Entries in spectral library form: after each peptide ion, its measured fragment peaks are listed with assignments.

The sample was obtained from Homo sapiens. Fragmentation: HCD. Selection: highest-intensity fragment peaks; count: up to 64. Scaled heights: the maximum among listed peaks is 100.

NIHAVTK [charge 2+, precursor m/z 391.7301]
110.072 = 7.2 "imm H"
129.102 = 11.2 "y1-H2O+"
130.086 = 6.7 "y1-NH3+"
132.102 = 4.2
147.113 = 8.0 "y1+"
149.023 = 100.0
155.118 = 3.6
167.034 = 17.8
173.078 = 3.8
183.113 = 5.3
200.139 = 33.8 "a2+"
207.024 = 7.9
209.104 = 9.0 "int. HA"
228.135 = 2.8 "b2+"
230.150 = 2.0 "y2-H2O+"
248.160 = 6.8 "y2+"
258.029 = 2.7
278.166 = 12.7 "y5++"
283.159 = 2.3
284.009 = 5.2
290.161 = 5.0
308.171 = 8.4 "int. HAV"
317.191 = 2.1
334.708 = 3.6 "y6++"
339.700 = 14.7
340.709 = 2.1
347.183 = 4.2 "b3-H2O+"
347.230 = 6.5 "y3+"
352.710 = 1.0
353.699 = 1.8
365.193 = 6.3 "b3+"
374.214 = 1.8
374.705 = 2.8
383.217 = 8.4 "parent-NH3++"
409.219 = 3.2 "int. HAVT"
418.266 = 9.2 "y4+"
419.206 = 2.0 "b4-NH3+"
427.233 = 1.0
436.229 = 5.0 "b4+"
535.299 = 3.5 "b5+"
537.313 = 3.6 "y5-H2O+"
555.325 = 28.6 "y5+"
565.313 = 1.7
678.394 = 4.8
How sure: 99%

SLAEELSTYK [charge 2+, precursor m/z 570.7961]
128.108 = 2.3
129.103 = 3.7 "y1-H2O+"
130.087 = 1.3 "y1-NH3+"
136.077 = 4.3 "imm Y"
147.114 = 4.0 "y1+"
157.135 = 1.2 "int. LA-CO"
173.094 = 5.5 "int. AE-CO"
173.130 = 100.0 "a2+"
185.131 = 1.4 "int. LA"
201.088 = 11.2 "int. AE"
201.125 = 33.7 "b2+"
241.084 = 1.5 "int. EE-H2O"
259.095 = 4.2 "int. EE"
272.162 = 6.9 "b3+"
292.167 = 1.3 "y2-H2O+"
310.178 = 8.2 "y2+"
312.157 = 1.3
315.658 = 1.0
330.131 = 7.8 "int. AEE"
411.224 = 8.8 "y3+"
428.417 = 1.2
441.925 = 1.1
443.218 = 2.4 "int. LAEE"
445.212 = 1.2
462.236 = 1.3
498.259 = 16.5 "y4+"
611.344 = 11.8 "y5+"
666.186 = 1.2
668.447 = 2.0
722.377 = 1.9 "y6-H2O+"
740.386 = 16.4 "y6+"
851.416 = 2.4 "y7-H2O+"
869.431 = 18.6 "y7+"
904.441 = 1.8
922.464 = 2.1 "y8-H2O+"
940.468 = 59.5 "y8+"
987.118 = 2.9
987.758 = 3.8
How sure: 99%

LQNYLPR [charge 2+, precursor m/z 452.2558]
110.072 = 2.9
120.081 = 2.0
129.103 = 3.7
131.118 = 24.3
136.076 = 6.2 "imm Y"
147.113 = 1.8
175.119 = 7.4 "y1+"
187.090 = 1.9
208.097 = 6.7
214.155 = 2.0 "a2+"
225.101 = 1.1
225.123 = 11.4 "b2-NH3+"
226.082 = 1.8
242.150 = 18.7 "b2+"
243.109 = 2.4 "int. QN"
250.119 = 4.1 "int. NY-CO"
255.145 = 15.9 "y2-NH3+"
272.172 = 27.7 "y2+"
278.114 = 4.2 "int. NY"
356.194 = 3.6 "b3+"
368.230 = 2.2 "y3-NH3+"
385.257 = 11.2 "y3+"
386.709 = 13.1
389.147 = 4.7
391.197 = 4.4 "int. NYL"
406.171 = 1.4 "int. QNY"
457.208 = 2.3
548.320 = 18.6 "y4+"
602.857 = 2.0
645.338 = 8.6 "y5-NH3+"
662.363 = 100.0 "y5+"
673.330 = 1.7
756.368 = 3.0
773.396 = 25.1 "y6-NH3+"
790.422 = 12.5 "y6+"
801.390 = 4.6
How sure: 99%

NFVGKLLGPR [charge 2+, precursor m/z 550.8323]
116.983 = 3.5
120.081 = 24.9 "imm F"
129.102 = 17.8
130.065 = 3.3
130.086 = 7.8
136.076 = 49.9
143.118 = 6.8
147.112 = 12.0
169.097 = 2.9
175.087 = 3.3
175.119 = 6.9 "y1+"
181.097 = 3.5
186.123 = 7.9 "int. GK"
197.092 = 6.7
200.139 = 3.7
214.118 = 15.7
217.098 = 7.1
219.149 = 3.7
234.123 = 61.1 "a2+"
235.145 = 20.2
244.166 = 6.6
255.145 = 3.7 "y2-NH3+"
262.118 = 30.8 "b2+"
263.139 = 7.1
302.148 = 3.5
310.176 = 6.9
328.165 = 4.1
329.193 = 15.9 "y3+"
330.952 = 35.5
332.967 = 11.0
344.159 = 3.1 "b3-NH3+"
346.928 = 25.0
361.187 = 13.6 "b3+"
364.940 = 14.0
370.744 = 3.2 "y7++"
384.718 = 3.0
406.950 = 10.9
409.209 = 9.7
420.276 = 11.9 "y8++"
430.933 = 24.5
442.279 = 18.8 "y4+"
444.254 = 3.4
448.943 = 5.6
490.952 = 23.1
493.809 = 12.0 "y9++"
498.803 = 7.6
533.816 = 3.9
542.318 = 13.7 "parent-NH3++"
555.360 = 25.9 "y5+"
625.282 = 12.1
683.455 = 9.8 "y6+"
684.442 = 3.5
723.263 = 4.0
724.266 = 5.9
740.477 = 100.0 "y7+"
750.452 = 3.3
768.424 = 13.1
772.347 = 10.4
836.339 = 16.1
837.345 = 18.6
839.544 = 60.5 "y8+"
885.434 = 8.8
929.365 = 3.4
1000.483 = 3.7
How sure: 99%